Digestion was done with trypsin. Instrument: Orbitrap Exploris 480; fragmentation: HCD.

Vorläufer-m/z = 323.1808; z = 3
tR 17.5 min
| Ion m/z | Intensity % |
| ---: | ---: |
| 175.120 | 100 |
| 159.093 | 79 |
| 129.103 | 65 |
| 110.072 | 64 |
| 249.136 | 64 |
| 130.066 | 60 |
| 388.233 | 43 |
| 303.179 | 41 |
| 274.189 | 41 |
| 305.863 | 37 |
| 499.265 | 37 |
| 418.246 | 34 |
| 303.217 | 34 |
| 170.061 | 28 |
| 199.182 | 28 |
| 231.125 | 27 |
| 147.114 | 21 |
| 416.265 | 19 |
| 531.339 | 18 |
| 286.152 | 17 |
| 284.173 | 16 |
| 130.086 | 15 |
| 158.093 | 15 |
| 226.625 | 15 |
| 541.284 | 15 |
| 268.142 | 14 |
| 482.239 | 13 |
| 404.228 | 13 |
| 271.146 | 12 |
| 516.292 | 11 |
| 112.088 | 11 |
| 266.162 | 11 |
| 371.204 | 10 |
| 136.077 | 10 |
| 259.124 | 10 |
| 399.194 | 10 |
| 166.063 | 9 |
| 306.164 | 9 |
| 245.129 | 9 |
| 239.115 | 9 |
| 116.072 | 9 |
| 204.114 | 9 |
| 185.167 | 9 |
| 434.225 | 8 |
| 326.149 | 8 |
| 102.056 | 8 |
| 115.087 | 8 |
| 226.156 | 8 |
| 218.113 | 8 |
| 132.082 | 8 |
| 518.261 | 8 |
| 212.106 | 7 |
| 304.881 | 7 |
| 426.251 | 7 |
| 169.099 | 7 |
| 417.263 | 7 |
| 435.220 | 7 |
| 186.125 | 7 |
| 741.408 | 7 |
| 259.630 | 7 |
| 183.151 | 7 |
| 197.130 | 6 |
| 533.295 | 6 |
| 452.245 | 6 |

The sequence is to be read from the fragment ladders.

A neutral mass of 966.521 Da follows from the precursor at m/z 323.1808 with charge 3+.

y ladder, read from the C-terminal end, beginning with water plus a proton (19.018):
y1 175.120: +156.102 = R
y2 274.189: +99.069 = V
y3 388.233: +114.044 = N
y4 516.292: +128.059 = Q
Difference between MH+ and the last y ion: 451.24 = a stretch of undetermined residues

b-ion ladder, read starting at the N-terminus, from a single proton (1.007):
b2 266.162: +265.155 = maybe H + K; order not shown
b3 452.245: +186.083 = W

The steps fix {265.155}WQNVR, where a mass stands for residues that they leave open.

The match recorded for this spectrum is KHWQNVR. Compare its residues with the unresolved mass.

265.155 Da is KH, whose residues add up to 265.154.
Whole peptide: calculated 966.515 Da, measured 966.521.

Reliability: near certain, 99%
Explained peaks: y1 (175.120) | imm. W (159.093) | imm. H (110.072) | b2-NH3 (249.136) | y3 (388.233) | y2 (274.189) | y4-NH3 (499.265) | y1-NH3 (158.093) | b3^2+ (226.625) | y4 (516.292) | imm. R-NH3 (112.088) | b2 (266.162) | y3-NH3 (371.204) | b3-NH3^2+ (218.113) | b3-NH3 (435.220) | b3 (452.245)